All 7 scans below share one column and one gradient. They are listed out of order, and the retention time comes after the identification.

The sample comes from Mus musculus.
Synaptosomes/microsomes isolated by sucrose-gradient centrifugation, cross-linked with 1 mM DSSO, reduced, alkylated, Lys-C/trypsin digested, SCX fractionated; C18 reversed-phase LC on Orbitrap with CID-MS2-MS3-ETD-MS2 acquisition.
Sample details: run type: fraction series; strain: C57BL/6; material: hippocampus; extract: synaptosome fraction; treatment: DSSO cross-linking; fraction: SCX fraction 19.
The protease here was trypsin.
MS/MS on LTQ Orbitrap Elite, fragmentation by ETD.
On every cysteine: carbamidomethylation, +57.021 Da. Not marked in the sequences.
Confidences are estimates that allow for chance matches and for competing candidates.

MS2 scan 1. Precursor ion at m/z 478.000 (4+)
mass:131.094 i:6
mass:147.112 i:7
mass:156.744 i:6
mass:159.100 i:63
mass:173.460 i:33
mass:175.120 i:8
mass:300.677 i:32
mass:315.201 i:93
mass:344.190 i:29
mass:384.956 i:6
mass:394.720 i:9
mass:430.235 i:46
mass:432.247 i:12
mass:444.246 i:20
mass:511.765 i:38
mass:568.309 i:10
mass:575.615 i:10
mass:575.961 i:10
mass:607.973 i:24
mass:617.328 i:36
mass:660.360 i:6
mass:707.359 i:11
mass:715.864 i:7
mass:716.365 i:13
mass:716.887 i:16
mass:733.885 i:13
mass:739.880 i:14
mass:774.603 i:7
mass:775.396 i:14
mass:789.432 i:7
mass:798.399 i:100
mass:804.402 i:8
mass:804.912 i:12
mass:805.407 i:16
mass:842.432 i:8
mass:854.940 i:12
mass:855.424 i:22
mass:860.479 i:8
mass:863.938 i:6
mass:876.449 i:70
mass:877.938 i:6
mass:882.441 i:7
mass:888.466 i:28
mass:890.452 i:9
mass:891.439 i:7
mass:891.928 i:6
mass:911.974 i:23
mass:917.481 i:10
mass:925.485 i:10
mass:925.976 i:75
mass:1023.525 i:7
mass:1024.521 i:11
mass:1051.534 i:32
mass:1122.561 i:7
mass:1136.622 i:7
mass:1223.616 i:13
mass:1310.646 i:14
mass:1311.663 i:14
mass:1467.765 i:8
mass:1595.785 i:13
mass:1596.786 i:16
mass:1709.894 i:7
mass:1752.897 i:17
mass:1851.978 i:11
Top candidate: AITEDLDLYATSRERR (prob. 0.99)
Assigned peaks: {"798.399": "c14^2+", "315.201": "z2", "876.449": "c15^2+", "159.100": "z1", "430.235": "z7^2+", "511.765": "z8^2+", "300.677": "z4^2+", "1051.534": "c9", "344.190": "z5^2+", "888.466": "c8", "607.973": "z15^3+", "444.246": "z3", "1596.786": "c14 13C", "1310.646": "c12", "775.396": "c7", "739.880": "z12^2+", "1595.785": "c14", "1223.616": "c11", "733.885": "c13^2+", "432.247": "c4", "568.309": "z9^2+", "394.720": "z6^2+", "175.120": "y1", "804.402": "z13^2+", "1136.622": "z9+H", "1122.561": "c10", "789.432": "z6+H", "660.360": "c6"}
Elution time: 87.4 minutes

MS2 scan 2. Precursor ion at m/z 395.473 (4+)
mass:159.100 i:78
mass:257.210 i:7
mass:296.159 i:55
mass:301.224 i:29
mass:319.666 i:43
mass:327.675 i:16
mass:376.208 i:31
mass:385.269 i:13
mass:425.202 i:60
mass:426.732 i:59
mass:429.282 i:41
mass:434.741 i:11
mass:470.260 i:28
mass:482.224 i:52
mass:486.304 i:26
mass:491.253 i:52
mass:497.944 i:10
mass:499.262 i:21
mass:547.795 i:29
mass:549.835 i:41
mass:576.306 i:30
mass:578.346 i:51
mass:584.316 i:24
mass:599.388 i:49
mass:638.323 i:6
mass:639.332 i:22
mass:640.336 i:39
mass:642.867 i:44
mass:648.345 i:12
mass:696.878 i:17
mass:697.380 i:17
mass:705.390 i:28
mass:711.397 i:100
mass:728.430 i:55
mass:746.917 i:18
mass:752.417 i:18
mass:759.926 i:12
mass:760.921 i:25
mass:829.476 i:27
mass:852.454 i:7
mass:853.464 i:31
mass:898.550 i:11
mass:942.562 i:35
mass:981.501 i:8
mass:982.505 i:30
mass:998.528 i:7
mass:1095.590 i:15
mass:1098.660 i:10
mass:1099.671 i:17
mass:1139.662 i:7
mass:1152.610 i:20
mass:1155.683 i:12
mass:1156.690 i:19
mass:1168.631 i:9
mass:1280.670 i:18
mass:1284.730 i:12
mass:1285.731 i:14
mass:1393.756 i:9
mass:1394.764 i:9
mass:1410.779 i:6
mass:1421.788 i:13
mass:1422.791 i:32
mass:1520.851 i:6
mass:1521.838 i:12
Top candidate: AVIQGLETLRGEHR (prob. 0.99)
Assigned peaks: {"711.397": "c13^2+", "159.100": "z1", "425.202": "z3", "426.732": "z7^2+", "296.159": "z2", "728.430": "c7", "482.224": "z4", "491.253": "z8^2+", "578.346": "c11^2+", "599.388": "c6", "642.867": "c12^2+", "319.666": "z5^2+", "429.282": "c4", "549.835": "c10^2+", "640.336": "z11^2+", "942.562": "c9", "376.208": "z6^2+", "853.464": "z7+H", "576.306": "z10^2+", "982.505": "z8+H", "301.224": "c3", "547.795": "z9^2+", "829.476": "c8", "486.304": "c5", "639.332": "z5+H", "1152.610": "z10+H", "1280.670": "z11+H", "752.417": "z6+H", "697.380": "z12^2+ 13C", "696.878": "z12^2+", "1095.590": "z9+H", "1285.731": "c12 13C", "1421.788": "c13", "1284.730": "c12", "1155.683": "c11", "497.944": "z13^3+", "1098.660": "c10", "1394.764": "z12+H 13C", "1393.756": "z12+H", "981.501": "z8", "852.454": "z7", "638.323": "z5"}
Elution time: 79.1 minutes

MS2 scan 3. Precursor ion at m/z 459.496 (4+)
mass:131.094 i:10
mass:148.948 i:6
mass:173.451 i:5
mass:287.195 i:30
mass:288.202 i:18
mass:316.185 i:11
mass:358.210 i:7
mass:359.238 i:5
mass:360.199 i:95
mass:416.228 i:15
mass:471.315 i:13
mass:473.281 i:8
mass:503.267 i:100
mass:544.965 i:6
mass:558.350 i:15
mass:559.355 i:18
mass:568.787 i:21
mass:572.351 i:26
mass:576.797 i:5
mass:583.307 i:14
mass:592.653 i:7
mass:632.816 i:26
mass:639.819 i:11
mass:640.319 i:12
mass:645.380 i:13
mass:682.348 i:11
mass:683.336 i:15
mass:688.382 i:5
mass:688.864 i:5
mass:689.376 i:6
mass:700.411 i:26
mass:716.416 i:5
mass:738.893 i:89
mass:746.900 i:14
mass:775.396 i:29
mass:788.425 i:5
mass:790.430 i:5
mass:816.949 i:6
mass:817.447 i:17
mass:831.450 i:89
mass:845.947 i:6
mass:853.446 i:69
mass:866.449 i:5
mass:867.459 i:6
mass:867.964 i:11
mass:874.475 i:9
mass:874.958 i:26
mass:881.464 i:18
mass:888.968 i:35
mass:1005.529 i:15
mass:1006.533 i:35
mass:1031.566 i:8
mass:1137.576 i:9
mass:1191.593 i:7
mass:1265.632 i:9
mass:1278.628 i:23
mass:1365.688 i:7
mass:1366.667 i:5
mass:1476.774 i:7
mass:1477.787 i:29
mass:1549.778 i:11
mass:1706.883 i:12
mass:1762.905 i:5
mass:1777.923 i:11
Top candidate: ADRLVQMSICSSLARK (prob. 0.99)
Assigned peaks: {"503.267": "z9^2+", "360.199": "c3", "738.893": "z13^2+", "831.450": "c7", "853.446": "c15^2+", "1006.533": "z9+H", "287.195": "z2", "775.396": "c14^2+", "1477.787": "z13+H", "572.351": "c5", "632.816": "z11^2+", "700.411": "c6", "1278.628": "c11", "568.787": "z10^2+", "559.355": "z5+H", "288.202": "z2+H", "683.336": "c12^2+", "1005.529": "z9", "416.228": "c7^2+", "558.350": "z5", "583.307": "z15^3+", "471.315": "z4", "645.380": "z6", "640.319": "c11^2+ 13C", "639.819": "c11^2+", "682.348": "z12^2+", "1549.778": "c14", "131.094": "z1", "1137.576": "z10+H", "1265.632": "z11+H", "473.281": "c4", "1031.566": "c9", "1191.593": "c10", "1476.774": "z13", "544.965": "z14^3+", "816.949": "z14^2+", "359.238": "z3+H"}
Elution time: 86.3 minutes

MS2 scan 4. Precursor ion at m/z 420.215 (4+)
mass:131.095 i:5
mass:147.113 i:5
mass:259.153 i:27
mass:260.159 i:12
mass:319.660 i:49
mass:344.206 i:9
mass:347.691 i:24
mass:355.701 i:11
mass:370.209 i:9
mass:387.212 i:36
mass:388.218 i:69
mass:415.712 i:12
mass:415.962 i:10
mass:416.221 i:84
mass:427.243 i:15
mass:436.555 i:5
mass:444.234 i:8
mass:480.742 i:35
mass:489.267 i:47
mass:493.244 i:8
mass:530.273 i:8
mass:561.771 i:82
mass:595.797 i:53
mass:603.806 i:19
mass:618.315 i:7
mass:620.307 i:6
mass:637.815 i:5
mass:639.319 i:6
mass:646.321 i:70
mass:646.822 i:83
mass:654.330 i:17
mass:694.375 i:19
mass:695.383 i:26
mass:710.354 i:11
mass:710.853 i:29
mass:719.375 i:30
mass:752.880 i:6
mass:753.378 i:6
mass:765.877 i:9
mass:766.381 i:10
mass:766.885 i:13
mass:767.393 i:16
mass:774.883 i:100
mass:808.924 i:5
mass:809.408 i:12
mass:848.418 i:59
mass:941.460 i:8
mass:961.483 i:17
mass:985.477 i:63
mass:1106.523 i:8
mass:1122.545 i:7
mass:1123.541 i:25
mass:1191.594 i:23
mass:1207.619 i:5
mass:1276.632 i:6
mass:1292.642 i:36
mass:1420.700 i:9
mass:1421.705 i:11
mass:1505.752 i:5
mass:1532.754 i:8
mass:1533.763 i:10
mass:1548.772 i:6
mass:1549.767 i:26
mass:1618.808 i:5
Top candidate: ELQTMVEHHLGQQK (prob. 0.99)
Assigned peaks: {"774.883": "c13^2+", "416.221": "z7^2+", "646.822": "c11^2+", "561.771": "c9^2+", "646.321": "z11^2+", "388.218": "c3", "985.477": "c8", "848.418": "c7", "595.797": "z10^2+", "489.267": "c4", "1292.642": "c11", "387.212": "z3", "480.742": "z8^2+", "719.375": "c6", "710.853": "c12^2+", "259.153": "z2", "695.383": "z6+H", "347.691": "z6^2+", "1191.594": "z10+H", "694.375": "z6", "961.483": "z8+H", "767.393": "z13^2+ 13C", "766.885": "z13^2+", "260.159": "c2", "710.354": "z12^2+", "1421.705": "c12 13C", "1420.700": "c12", "493.244": "c8^2+", "444.234": "z4", "530.273": "z9^2+", "1122.545": "c9", "618.315": "c10^2+", "1548.772": "c13", "620.307": "c5", "131.095": "z1", "147.113": "y1"}
Elution time: 65.8 minutes

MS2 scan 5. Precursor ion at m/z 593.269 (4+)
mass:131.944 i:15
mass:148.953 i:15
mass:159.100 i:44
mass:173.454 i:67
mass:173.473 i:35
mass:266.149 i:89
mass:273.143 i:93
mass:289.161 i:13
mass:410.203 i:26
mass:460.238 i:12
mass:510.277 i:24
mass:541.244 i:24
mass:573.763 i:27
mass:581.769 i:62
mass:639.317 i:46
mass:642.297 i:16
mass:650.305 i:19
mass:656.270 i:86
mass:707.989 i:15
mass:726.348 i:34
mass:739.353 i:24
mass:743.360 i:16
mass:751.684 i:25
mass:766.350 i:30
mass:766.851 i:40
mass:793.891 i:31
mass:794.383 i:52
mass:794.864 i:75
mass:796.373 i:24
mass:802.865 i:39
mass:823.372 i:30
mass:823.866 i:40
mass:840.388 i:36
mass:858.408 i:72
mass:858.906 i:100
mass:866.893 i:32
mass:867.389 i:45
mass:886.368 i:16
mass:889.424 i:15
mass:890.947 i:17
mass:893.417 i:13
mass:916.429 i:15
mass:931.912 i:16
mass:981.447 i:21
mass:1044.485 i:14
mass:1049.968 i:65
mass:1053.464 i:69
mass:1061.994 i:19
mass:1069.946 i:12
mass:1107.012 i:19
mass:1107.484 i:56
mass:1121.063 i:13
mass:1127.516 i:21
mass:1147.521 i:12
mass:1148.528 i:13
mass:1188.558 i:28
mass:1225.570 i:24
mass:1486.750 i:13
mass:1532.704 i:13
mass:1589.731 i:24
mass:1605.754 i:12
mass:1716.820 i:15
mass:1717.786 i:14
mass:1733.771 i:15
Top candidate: TFFPESGGFTHIFTEDMHNR (prob. 0.99)
Assigned peaks: {"858.906": "c15^2+ 13C", "273.143": "z2", "266.149": "c2", "656.270": "z5", "794.864": "z13^2+", "858.408": "c15^2+", "1053.464": "z18^2+", "1049.968": "c18^2+", "639.317": "c5", "867.389": "z15^2+ 13C", "159.100": "z1", "766.851": "z12^2+ 13C", "840.388": "c8", "726.348": "c6", "866.893": "z15^2+", "793.891": "c14^2+", "766.350": "z12^2+", "823.372": "z14^2+", "573.763": "z9^2+", "410.203": "z3", "751.684": "z19^3+", "1225.570": "c11", "510.277": "c4", "541.244": "z4", "1589.731": "z13+H", "981.447": "c17^2+", "1107.012": "c19^2+", "642.297": "z10^2+", "886.368": "z7", "743.360": "c13^2+", "1733.771": "z15+H", "1532.704": "z12+H", "1148.528": "z9+H 13C", "289.161": "y2", "1147.521": "z9+H"}
Elution time: 133.7 minutes

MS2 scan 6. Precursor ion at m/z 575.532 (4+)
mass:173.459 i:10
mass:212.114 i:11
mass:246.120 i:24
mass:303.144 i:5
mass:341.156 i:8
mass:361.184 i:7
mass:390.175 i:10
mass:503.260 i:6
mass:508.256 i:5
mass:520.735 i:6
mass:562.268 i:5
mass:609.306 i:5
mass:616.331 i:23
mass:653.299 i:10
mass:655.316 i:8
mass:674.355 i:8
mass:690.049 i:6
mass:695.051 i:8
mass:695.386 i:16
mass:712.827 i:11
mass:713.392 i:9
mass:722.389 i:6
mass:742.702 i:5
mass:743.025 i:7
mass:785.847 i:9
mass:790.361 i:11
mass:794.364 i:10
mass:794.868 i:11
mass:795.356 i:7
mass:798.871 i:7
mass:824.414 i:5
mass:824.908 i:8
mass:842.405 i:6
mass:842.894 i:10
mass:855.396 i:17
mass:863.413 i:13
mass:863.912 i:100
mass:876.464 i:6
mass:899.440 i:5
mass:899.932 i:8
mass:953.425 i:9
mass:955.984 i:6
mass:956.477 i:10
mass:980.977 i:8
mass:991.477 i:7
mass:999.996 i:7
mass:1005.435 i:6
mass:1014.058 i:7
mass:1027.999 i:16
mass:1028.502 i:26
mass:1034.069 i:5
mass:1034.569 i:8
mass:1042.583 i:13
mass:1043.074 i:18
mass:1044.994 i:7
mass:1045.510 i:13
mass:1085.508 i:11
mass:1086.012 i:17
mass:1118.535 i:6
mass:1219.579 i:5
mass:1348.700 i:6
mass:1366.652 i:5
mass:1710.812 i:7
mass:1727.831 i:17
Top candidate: GHEGPTGHYSVIGDYIPLSGDK (prob. 0.99)
Assigned peaks: {"1028.502": "c20^2+ 13C", "246.120": "z2", "616.331": "y6", "1086.012": "c21^2+ 13C", "1027.999": "c20^2+", "212.114": "c2", "1085.508": "c21^2+", "794.868": "c15^2+ 13C", "712.827": "c14^2+", "790.361": "c8", "653.299": "c7", "794.364": "c15^2+", "390.175": "z4", "713.392": "z7", "953.425": "c9", "341.156": "c3", "655.316": "c13^2+", "674.355": "z13^2+", "1044.994": "z20^2+", "991.477": "z9", "503.260": "z5", "876.464": "z8", "520.735": "c10^2+", "955.984": "c18^2+", "1348.700": "z13+H", "824.414": "z15^2+", "899.440": "c17^2+", "742.702": "z21^3+", "303.144": "z3"}
Elution time: 104.3 minutes

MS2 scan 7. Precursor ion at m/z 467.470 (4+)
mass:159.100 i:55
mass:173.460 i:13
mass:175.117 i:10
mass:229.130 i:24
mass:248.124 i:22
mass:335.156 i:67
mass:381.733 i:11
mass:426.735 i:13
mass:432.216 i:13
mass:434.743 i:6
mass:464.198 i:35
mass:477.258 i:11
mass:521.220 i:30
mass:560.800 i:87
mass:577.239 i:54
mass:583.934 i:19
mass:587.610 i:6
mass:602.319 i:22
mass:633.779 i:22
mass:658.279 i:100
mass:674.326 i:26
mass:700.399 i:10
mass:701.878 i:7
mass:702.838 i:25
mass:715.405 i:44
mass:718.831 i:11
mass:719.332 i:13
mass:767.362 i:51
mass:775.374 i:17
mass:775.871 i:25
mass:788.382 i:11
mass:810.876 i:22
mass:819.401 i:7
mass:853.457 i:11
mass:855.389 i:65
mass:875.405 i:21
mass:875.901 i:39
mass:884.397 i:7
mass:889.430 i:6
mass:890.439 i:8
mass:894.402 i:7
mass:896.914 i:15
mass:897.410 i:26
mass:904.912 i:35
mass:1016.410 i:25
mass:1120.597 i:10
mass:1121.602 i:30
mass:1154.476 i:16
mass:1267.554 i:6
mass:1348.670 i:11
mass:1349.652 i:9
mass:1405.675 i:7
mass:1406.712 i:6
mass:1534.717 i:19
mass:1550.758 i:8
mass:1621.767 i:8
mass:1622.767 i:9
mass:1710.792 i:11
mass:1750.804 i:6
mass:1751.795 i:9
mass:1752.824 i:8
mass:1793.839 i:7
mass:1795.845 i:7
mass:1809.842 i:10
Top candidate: TESEGHCPTHIAVLCR (prob. 0.99)
Assigned peaks: {"658.279": "c6", "335.156": "c3", "855.389": "c15^2+", "159.100": "z1", "577.239": "c10^2+", "767.362": "z13^2+", "715.405": "z6", "875.901": "z15^2+ 13C", "464.198": "c4", "521.220": "c5", "674.326": "z11^2+", "1016.410": "c9", "775.871": "c14^2+ 13C", "702.838": "z12^2+", "633.779": "c11^2+", "602.319": "z5", "248.124": "c2", "810.876": "z14^2+", "875.405": "z15^2+", "1534.717": "z13+H", "583.934": "z15^3+", "775.374": "c14^2+", "719.332": "c13^2+ 13C", "432.216": "z3", "426.735": "z7^2+", "477.258": "z8^2+", "718.831": "c13^2+", "175.117": "y1", "1751.795": "z15+H 13C", "1405.675": "z12+H", "1750.804": "z15+H"}
Elution time: 61.6 minutes